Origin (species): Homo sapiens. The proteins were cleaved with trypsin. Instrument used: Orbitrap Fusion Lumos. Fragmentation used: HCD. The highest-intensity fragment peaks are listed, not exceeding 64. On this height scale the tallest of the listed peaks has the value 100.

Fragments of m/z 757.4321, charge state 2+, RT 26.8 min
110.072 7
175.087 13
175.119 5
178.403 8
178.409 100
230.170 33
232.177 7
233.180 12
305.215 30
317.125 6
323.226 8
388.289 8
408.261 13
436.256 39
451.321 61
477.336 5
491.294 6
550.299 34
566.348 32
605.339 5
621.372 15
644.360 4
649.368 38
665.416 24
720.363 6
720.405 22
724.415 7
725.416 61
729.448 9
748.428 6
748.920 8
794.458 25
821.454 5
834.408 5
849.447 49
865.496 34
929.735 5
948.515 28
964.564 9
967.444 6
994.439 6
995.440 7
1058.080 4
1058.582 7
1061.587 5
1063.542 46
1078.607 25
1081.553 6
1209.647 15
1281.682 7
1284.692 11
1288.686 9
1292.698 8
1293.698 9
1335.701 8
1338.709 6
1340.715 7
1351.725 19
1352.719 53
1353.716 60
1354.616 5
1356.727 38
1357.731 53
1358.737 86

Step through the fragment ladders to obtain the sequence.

In neutral form, the 2+ precursor at m/z 757.4321 has a mass of 1512.850 Da.

y fragments, read from the C-terminus, starting with one water and one proton (19.018):
y1 451.321: +432.303 = K(+304.21)
y2 566.348: +115.027 = D
y3 665.416: +99.068 = V
y4 794.458: +129.042 = E
y5 865.496: +71.038 = A
y6 964.564: +99.068 = V
y7 1078.607: +114.043 = N
Intact peptide (MH+) less the final y ion: 435.25 = M with the terminal +304.21

Starting from a proton (1.007), the b series reads from the N-terminus:
b1 436.256: +435.249 = M with the terminal +304.21
b2 550.299: +114.043 = N
b3 649.368: +99.069 = V
b4 720.405: +71.037 = A
b5 849.447: +129.042 = E
b6 948.515: +99.068 = V
b7 1063.542: +115.027 = D
Step from the last b ion to MH+ less water: 432.30 = K(+304.21)

It matches (+304.21)-MNVAEVDK(+304.21), which is 1512.847 Da by calculation.

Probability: 99%
Peaks accounted for:
451.321: y1
566.348: y2
665.416: y3
794.458: y4
865.496: y5
964.564: y6
1078.607: y7
436.256: b1
550.299: b2
649.368: b3
720.405: b4
849.447: b5
948.515: b6
1063.542: b7
1061.587: y7-NH3
408.261: a1
621.372: a3
821.454: a5
748.428: precursor-H2O^2+
748.920: precursor-NH3^2+
305.215: tag ion